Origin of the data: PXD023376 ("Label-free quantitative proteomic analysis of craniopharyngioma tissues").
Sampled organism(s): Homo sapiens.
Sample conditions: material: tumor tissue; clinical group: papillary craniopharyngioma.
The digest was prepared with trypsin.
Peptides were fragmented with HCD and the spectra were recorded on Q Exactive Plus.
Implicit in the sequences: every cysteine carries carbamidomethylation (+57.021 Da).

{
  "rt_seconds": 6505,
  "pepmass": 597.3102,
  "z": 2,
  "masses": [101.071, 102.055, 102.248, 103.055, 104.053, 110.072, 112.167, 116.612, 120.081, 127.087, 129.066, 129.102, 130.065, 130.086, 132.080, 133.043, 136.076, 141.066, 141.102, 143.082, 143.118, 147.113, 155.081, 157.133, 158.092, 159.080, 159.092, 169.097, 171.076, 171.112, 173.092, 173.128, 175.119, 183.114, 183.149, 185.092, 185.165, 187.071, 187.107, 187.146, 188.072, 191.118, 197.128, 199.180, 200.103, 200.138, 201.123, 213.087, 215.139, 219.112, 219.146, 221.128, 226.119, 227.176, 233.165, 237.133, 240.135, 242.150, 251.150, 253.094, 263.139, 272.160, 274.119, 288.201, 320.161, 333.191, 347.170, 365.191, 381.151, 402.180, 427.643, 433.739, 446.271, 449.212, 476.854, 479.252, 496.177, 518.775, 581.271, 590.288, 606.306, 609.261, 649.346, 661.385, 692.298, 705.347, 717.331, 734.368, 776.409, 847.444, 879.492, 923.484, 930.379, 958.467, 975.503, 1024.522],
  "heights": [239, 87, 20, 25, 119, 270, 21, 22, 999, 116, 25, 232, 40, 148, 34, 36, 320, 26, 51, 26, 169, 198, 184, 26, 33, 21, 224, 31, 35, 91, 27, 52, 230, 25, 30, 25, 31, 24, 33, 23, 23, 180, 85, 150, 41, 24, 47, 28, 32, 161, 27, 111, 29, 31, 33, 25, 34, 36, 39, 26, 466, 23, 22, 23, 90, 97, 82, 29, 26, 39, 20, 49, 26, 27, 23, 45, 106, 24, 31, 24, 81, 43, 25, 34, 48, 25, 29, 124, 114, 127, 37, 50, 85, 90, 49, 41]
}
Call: FAQLQCLWK
Confidence: 99%
Mass error: -0.4 ppm
Explained intensity: 41%
Bonds covered: 7 of 8
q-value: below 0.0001
Protein: Solute carrier family 66 member 3 (SLC66A3, Q8N755)
Measured neutral mass: 1192.606 Da
Residues whose order the peaks leave open: F1-A2
Peak labels:
120.081 immonium F
101.071 immonium Q
129.102 y1-H2O
159.092 immonium W
147.113 y1
191.118 a2
219.112 b2
130.086 y1-NH3
847.444 y6
734.368 y5
333.191 y2
958.467 y7-NH3
347.170 b3
606.306 y4
975.503 y7
402.180 LQC internal
133.043 immonium C(cam)
717.331 y5-NH3
446.271 y3